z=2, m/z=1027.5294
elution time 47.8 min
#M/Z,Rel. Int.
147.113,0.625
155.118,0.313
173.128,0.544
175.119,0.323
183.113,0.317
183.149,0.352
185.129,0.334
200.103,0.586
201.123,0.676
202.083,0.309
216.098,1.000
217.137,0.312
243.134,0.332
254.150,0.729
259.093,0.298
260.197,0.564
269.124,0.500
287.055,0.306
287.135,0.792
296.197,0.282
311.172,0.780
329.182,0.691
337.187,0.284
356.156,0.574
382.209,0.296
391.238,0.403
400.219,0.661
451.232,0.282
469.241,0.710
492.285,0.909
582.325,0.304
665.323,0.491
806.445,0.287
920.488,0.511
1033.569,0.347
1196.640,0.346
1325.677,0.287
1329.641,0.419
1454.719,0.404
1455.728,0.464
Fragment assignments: 216.098 is internal-SQ, 492.285 is y4, 287.135 is internal-SQA, 311.172 is b3-H2O, 469.241 is b5-H2O, 329.182 is b3, 201.123 is b2, 400.219 is b4, 147.113 is y1, 200.103 is internal-QA, 260.197 is y2, 173.128 is a2, 920.488 is y8, 269.124 is internal-SQA-H2O, 1455.728 is y12 13C, 1454.719 is y12, 391.238 is y3, 1033.569 is y9, 1196.640 is y10, 243.134 is internal-IE, 183.113 is b2-H2O, 202.083 is internal-NS, 582.325 is b6-H2O, 259.093 is internal-EE, 382.209 is b4-H2O, 806.445 is y7, 1325.677 is y11
Suggested sequence: LSQASIEEYLNSNITMLK
Confidence in the match: very strong, 99%
Formula: C89H148N22O31S | Calculated mass: 2053.0402 Da | Precursor mass error: +2.0 ppm | Cleavages seen: 13 of 17 | Protein: Aconitate hydratase B (acnB, A0AAW4BFE4) | Residues: 611-628 | Organism: Vibrio anguillarum | Measured neutral mass: 2053.044 Da | Order not fixed by the main ion series: L1-S2, S5-I6, S12-I14

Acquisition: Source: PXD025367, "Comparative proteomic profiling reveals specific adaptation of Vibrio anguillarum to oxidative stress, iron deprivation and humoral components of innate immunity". Source organism: Vibrio anguillarum. Proteins were cut into peptides with trypsin. MS2 spectra: HCD, acquired on Q Exactive.